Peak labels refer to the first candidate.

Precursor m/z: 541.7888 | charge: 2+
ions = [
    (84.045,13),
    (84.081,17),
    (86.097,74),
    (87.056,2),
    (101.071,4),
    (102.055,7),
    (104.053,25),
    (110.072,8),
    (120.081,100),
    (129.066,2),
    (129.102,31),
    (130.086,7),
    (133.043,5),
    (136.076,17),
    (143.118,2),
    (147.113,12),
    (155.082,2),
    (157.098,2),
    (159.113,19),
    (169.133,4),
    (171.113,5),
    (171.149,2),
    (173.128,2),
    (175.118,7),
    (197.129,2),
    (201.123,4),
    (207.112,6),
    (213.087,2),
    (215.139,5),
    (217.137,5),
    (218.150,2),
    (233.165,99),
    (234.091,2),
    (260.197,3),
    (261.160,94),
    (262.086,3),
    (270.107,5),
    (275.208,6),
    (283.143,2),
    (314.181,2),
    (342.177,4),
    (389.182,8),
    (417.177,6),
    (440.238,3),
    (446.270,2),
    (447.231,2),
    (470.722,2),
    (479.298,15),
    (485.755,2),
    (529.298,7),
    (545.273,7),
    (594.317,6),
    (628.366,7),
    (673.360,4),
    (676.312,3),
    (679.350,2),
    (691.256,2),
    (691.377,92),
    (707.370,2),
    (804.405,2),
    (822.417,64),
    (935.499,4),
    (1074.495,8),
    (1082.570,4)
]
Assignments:
y1+ +K 147.11
y2+ +K 275.21
y4+ +GF 479.30
y6+ +PD 691.38
y7+ +M 822.42
y8+ +L 935.50
b2+ +FL 261.16
y1-H2O+ 129.10
y1-NH3+ 130.09
y6-H2O+ 673.36
y7-H2O+ 804.41
a2+ 233.17
prec+ 1082.57
int(PD) 213.09
int(PDG) 270.11
int(PDGF) 417.18
int(PDGFK) 545.27
imm. K-NH3 84.08
imm. L/I 86.10
imm. M 104.05
imm. F 120.08
What it could be: {"FLMPDGFKK": "near certain"}
Formula: C52H79N11O12S; Theoretical neutral mass: 1081.5630 Da; Mass error: +0.0 ppm; Precursor neutral mass: 1081.563 Da

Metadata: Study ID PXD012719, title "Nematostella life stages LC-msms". The material is from Nematostella vectensis. Digestion of the proteins employed trypsin. Spectra were acquired on Q Exactive. Processing: isotope clusters collapsed and converted to charge 1; other peaks left as measured.